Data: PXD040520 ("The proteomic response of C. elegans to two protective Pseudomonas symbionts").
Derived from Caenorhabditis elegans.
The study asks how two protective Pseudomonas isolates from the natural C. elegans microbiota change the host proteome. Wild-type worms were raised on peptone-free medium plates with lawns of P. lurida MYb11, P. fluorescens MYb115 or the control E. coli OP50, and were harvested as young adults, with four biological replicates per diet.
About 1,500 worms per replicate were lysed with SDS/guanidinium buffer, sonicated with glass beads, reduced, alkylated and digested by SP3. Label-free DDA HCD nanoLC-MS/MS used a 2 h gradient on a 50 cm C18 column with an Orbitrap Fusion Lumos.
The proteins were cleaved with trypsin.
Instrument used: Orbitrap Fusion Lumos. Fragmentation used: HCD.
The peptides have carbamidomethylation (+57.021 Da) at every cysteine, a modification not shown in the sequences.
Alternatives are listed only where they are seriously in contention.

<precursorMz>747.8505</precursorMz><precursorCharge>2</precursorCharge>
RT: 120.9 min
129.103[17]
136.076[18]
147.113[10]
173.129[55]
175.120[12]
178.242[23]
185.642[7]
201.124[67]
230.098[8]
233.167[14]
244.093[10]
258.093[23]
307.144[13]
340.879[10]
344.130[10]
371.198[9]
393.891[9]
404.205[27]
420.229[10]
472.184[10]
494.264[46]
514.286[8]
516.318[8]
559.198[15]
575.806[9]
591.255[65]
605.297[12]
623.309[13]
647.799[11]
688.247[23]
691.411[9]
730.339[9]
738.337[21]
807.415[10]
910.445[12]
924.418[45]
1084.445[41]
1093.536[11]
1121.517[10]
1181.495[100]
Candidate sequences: {"SLLPCWDEPSYK": "confident"}
Modified residues: only the fixed ones; Molecular formula: C68H99N15O21S; From protein: Putative aminopeptidase-2 (T16G12.1, Q22531); Position in protein: 1150-1161; Organism: Caenorhabditis elegans
Identified fragments:
y1 +K	147.11
y4 +PSY	494.26
y5 +E	623.31
y6 +D	738.34
y7 +W	924.42
y8 +C	1084.45
y9 +P	1181.50
y9²⁺	591.26
y10²⁺ +L	647.80
b2 +SL	201.12
y1-H2O	129.10
y5-H2O	605.30
a2	173.13
int PC-CO	230.10
int PC	258.09
int PCWD	559.20
int PCWDE	688.25
imm(Y)	136.08